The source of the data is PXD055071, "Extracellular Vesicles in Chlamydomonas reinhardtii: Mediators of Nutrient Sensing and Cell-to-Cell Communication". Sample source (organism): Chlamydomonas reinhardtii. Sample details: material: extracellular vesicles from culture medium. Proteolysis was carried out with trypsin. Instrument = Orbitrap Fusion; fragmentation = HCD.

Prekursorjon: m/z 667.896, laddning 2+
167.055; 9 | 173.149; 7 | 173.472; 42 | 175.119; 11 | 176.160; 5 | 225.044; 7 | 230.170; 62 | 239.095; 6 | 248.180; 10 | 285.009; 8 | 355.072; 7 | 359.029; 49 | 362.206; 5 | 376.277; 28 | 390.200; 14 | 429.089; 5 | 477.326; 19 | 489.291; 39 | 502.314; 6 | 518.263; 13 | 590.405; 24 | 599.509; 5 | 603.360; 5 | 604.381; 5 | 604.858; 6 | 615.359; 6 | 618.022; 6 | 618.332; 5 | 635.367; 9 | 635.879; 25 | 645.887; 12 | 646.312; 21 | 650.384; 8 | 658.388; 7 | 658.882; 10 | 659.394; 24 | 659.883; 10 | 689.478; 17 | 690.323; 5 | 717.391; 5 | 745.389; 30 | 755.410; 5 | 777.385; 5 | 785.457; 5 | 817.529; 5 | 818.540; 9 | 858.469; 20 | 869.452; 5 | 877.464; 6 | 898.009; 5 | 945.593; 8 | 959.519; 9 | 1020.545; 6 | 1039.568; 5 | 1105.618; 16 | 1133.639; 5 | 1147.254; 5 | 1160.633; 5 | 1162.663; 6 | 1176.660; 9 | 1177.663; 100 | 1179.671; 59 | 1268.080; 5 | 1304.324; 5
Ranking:
- (+229.16)-C(+57.02)QQVITK(+229.16) (firm)
Mods: a TMT 6/10/11-plex tag on the N-terminus, carbamidomethylation on C1 and a TMT 6/10/11-plex tag on K7
Intensity explained: 35%
Bond coverage: 6 of 6
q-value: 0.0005
Source protein: Coatomer subunit gamma (CHLRE_06g310750v5, A0A2K3DRN1)
Position in protein: 56-62
Measured neutral mass: 1333.777 Da
Fragment annotation: cleaved tag (230.17) | a1 (362.21) | y1 (376.28) | b1 (390.20) | y2 (477.33) | b2 (518.26) | y3 (590.41) | a3 (618.33) | b3 (646.31) | precursor-H2O(2+) (658.88) | precursor-NH3(2+) (659.39) | y4 (689.48) | a4 (717.39) | b4 (745.39) | y5 (817.53) | b5 (858.47) | y6 (945.59) | b6 (959.52)